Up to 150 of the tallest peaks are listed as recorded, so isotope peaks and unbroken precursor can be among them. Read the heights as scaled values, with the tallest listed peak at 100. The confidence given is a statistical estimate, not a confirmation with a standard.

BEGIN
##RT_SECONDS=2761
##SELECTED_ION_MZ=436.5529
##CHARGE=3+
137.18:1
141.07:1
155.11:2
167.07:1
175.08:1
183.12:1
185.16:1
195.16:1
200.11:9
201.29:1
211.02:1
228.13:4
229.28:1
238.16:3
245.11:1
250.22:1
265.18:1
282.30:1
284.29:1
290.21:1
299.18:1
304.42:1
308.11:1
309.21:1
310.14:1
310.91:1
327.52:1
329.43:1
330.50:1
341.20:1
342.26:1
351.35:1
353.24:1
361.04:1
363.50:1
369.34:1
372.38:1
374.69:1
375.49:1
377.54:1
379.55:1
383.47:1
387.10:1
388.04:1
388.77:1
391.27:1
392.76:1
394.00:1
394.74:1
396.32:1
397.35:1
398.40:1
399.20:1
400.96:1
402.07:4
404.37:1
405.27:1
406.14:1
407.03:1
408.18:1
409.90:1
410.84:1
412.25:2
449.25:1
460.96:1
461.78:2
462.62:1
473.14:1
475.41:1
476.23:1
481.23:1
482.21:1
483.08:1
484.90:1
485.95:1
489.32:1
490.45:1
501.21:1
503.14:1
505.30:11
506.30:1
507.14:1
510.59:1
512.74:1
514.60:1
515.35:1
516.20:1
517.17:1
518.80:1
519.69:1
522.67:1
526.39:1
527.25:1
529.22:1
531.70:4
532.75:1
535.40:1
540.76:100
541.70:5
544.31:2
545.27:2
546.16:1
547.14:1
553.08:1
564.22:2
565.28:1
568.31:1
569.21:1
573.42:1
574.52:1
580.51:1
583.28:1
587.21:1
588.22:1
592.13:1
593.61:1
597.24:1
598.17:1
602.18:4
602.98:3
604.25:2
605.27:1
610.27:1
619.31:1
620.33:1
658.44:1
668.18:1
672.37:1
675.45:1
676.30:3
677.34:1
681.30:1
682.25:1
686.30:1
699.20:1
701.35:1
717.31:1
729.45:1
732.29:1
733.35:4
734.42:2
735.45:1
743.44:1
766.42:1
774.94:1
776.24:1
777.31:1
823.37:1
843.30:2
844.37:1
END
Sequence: NIASVGFHEDGR[Label:13C(6)], probability 0.99
Molecular formula: C49[13C]6H84N18O19
Theoretical neutral mass: 1306.6361 Da
Intensity explained: 56%
Bonds covered: 4 of 11
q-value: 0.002
Species: Homo sapiens
Residues whose order the peaks leave open: N1-I2, S4-D10
Matched peaks: y2 at 238.16 | y9 2+ at 505.30 | y10 2+ at 540.76 | b2 at 228.13 | b11 2+ at 564.22 | y5-NH3 at 602.18 | y10-H2O 2+ at 531.70 | a2 at 200.11

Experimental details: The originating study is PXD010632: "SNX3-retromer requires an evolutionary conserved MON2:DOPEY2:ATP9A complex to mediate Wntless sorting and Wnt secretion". The sample is from Homo sapiens. Recorded for this sample: strain: RPE-1; material: cell lysate; extract: GFP nanotrap immunoprecipitation; silac channels: GFP (light), GFP-SNX3 (medium), GFP-SNX12 (heavy). Protease used: trypsin. Which instrument and fragmentation? LTQ Orbitrap Velos and CID. Expect fragment mass errors of up to 0.5 m/z.